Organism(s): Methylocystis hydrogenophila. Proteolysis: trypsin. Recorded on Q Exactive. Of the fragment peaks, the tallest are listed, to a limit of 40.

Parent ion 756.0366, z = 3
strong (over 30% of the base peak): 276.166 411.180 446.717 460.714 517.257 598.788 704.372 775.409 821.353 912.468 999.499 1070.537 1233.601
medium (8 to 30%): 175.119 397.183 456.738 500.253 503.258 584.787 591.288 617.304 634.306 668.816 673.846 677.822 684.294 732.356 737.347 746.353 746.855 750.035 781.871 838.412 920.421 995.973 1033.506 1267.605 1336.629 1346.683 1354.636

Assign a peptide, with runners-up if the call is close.
GPEREDHVLYASHALWETR - high

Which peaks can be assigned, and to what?
460.714 → b8²⁺
517.257 → b9²⁺
411.180 → b7²⁺
775.409 → y6
999.499 → y8
276.166 → y2
1233.601 → y10
1070.537 → y9
598.788 → b10²⁺
704.372 → y5
912.468 → y7
821.353 → b7
591.288 → y4
1346.683 → y11
456.738 → y7²⁺
634.306 → b11²⁺
684.294 → b6
781.871 → b14²⁺
750.035 → p-H2O³⁺
920.421 → b8
995.973 → b17²⁺
838.412 → b15²⁺
1033.506 → b9
737.347 → b13-H2O²⁺
677.822 → b12²⁺
500.253 → y8²⁺
1354.636 → b12
746.855 → b13²⁺+i
617.304 → y10²⁺
1267.605 → b11
673.846 → y11²⁺
746.353 → b13²⁺
1336.629 → b12-H2O
175.119 → y1
668.816 → b12-H2O²⁺

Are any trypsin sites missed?
The enzyme failed to cut after R4, giving a count of 1.

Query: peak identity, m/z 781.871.
mz=781.871; ion=b14²⁺; description=the first 14 residues (GPEREDHVLYASHA), charge 2+